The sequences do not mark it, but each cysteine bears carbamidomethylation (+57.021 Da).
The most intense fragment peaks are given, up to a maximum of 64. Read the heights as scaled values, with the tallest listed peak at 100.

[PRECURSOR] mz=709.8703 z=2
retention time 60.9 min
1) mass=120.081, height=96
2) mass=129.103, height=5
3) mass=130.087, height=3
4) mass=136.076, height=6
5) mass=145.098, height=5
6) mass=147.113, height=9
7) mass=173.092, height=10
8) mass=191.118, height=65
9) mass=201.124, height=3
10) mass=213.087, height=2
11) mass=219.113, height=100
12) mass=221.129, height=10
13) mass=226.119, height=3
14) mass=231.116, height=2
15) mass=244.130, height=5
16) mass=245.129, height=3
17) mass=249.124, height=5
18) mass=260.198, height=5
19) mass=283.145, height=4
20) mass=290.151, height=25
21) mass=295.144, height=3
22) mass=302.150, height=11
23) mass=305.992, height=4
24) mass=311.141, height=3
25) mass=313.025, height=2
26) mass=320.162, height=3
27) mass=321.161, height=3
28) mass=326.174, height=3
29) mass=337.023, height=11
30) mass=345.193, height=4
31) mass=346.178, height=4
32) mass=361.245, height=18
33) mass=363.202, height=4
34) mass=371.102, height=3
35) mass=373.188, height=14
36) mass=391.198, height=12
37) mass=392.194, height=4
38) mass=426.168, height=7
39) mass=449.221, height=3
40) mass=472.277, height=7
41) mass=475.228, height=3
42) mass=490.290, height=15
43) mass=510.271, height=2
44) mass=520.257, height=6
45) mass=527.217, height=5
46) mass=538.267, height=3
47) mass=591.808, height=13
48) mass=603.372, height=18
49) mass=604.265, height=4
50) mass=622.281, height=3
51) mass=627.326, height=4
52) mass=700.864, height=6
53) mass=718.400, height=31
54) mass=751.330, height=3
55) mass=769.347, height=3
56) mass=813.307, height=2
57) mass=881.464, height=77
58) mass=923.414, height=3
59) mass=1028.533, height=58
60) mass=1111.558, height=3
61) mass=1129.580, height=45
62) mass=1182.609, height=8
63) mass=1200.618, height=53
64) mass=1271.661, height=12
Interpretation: FAATFYDIETLK - 0.99
Mods: none
Mass error: +9.2 ppm
Share of listed intensity explained: 91%
Backbone bonds with an ion: 11 of 11
Protein match: Vascular endothelial growth factor D (VEGFD, O43915)
Location: 89-100
Organism: Homo sapiens
Identified fragments:
b2 219.113
Imm-F 120.081
y7 881.464
a2 191.118
y8 1028.533
y10 1200.618
y9 1129.580
y6 718.400
b3 290.151
y3 361.245
y5 603.372
y4 490.290
b4-18 373.188
y10-18(2+) 591.808
b4 391.198
y11 1271.661
int(ATF-18) 302.150
int(TF-28) 221.129
int(AT) 173.092
y1 147.113
y10-18 1182.609
y4-18 472.277
int(FYD) 426.168
parent-18(2+) 700.864
b5-18 520.257
Imm-Y 136.076
y2 260.198
int(TF) 249.124
int(AT-28) 145.098
int(AAT) 244.130
y1-18 129.103
int(TFYD) 527.217
int(FY-28) 283.145
a4 363.202
y11-18(2+) 627.326
int(AAT-18) 226.119
y1-17 130.087
int(ATF) 320.162
b5 538.267
int(FY) 311.141
a5 510.271

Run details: The sample was obtained from Homo sapiens. Protease: trypsin. Fragmentation: HCD.